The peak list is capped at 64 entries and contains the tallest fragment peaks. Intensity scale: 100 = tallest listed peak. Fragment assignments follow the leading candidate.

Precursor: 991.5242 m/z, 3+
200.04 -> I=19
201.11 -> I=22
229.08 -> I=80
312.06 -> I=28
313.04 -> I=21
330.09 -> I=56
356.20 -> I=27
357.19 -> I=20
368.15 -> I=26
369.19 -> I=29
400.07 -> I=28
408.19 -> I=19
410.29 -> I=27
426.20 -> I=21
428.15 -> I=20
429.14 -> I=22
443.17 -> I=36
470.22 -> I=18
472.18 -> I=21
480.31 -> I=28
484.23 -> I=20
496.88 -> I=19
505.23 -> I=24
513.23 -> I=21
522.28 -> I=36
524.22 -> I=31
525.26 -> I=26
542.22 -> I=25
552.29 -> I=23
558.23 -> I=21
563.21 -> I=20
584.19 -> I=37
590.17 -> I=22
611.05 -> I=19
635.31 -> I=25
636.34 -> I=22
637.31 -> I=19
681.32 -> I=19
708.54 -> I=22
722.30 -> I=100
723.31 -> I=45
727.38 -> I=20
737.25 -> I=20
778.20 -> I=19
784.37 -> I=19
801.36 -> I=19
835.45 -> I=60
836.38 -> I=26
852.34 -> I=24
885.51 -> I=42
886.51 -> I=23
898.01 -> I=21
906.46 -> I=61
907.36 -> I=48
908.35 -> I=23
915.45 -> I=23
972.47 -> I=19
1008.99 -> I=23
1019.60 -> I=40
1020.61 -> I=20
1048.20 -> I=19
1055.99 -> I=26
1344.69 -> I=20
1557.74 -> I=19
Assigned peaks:
m/z 201.11: a2
m/z 229.08: b2
m/z 312.06: b3-H2O
m/z 330.09: b3
m/z 408.19: y3
m/z 426.20: b4-NH3
m/z 443.17: b4
m/z 505.23: y4-NH3
m/z 522.28: y4
m/z 558.23: b5
m/z 635.31: y5
m/z 722.30: y6
m/z 723.31: y6 13C
m/z 784.37: b7
m/z 835.45: y7
m/z 836.38: y7 13C
m/z 906.46: y8
m/z 1019.60: y9
m/z 1020.61: y9 13C
Candidate: NNTLDPEELSTINISAQLLALSLNNFK (high, 90%)
Molecular formula: C130H214N34O45; Intensity explained: 41%; Cleavages seen: 12 of 26; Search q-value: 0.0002; Protein match: Putative GAF sensor protein (Tery_3971, Q10XM8); Organism: Trichodesmium erythraeum; Observed mass: 2971.551 Da

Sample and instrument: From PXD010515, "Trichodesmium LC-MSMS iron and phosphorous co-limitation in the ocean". The sample was sourced from Trichodesmium erythraeum IMS101. Protease used: trypsin. Instrument | Orbitrap Fusion. The fragment scans are low resolution (about ±0.5 m/z).